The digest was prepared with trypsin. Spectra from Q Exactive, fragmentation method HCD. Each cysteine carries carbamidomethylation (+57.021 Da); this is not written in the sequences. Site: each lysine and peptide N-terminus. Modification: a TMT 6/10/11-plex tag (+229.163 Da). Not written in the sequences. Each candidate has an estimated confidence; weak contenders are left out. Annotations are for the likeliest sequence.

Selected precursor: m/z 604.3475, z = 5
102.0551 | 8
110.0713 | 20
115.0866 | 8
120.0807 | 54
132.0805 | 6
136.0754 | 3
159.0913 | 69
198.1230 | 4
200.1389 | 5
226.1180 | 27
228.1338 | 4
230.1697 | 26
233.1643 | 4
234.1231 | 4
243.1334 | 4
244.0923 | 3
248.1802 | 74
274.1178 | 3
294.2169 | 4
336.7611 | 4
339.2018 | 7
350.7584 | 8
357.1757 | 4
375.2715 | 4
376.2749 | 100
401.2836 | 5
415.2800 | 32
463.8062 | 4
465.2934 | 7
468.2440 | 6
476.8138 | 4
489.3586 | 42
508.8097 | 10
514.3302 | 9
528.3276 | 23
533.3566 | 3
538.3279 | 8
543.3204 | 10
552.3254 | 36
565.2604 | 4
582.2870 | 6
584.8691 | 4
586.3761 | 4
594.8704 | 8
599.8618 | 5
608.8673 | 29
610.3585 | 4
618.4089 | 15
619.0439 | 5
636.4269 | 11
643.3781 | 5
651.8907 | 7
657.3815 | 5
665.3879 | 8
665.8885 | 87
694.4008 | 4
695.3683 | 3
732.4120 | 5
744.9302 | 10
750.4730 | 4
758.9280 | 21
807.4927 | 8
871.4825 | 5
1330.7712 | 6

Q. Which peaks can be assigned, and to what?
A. 376.2749 (y1 +K), 489.3586 (y2 +I), 636.4269 (y3 +F), 750.4730 (y4 +N), 807.4927 (y5 +G), 294.2169 (b1^2+ +K), 465.2934 (b4^2+ +VNE), 508.8097 (b5^2+ +S), 552.3254 (b6^2+ +S), 608.8673 (b7^2+ +L), 1330.7712 (b8 +N), 665.8885 (b8^2+), 758.9280 (b9^2+ +W), 871.4825 (b11^2+ +PQ), 543.3204 (b6-H2O^2+), 599.8618 (b7-H2O^2+), 657.3815 (b8-NH3^2+), 198.1230 (PQ-CO internal), 200.1389 (LN-CO internal), 226.1180 (PQ internal), 228.1338 (LN internal), 243.1334 (LE internal), 244.0923 (NE internal), 339.2018 (PQL internal), 357.1757 (LEN internal), 468.2440 (PQLE internal), 582.2870 (PQLEN internal), 695.3683 (PQLENI internal), 102.0551 (immonium E), 120.0807 (immonium F), 159.0913 (immonium W), 230.1697 (cleaved tag)

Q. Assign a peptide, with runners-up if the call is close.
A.
* KVNESSLNWPQLENIGNFIK | 0.99

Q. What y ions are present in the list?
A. y1, y2, y3, y4 and y5.

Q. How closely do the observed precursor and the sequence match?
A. Taking 604.3464 as the calculated m/z, the error equals +1.9 ppm.

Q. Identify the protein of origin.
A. Calponin-3 (Cnn3, Q9DAW9), residues 72 to 91.

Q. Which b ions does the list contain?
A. b1, b4, b5, b6, b7, b8, b9 and b11.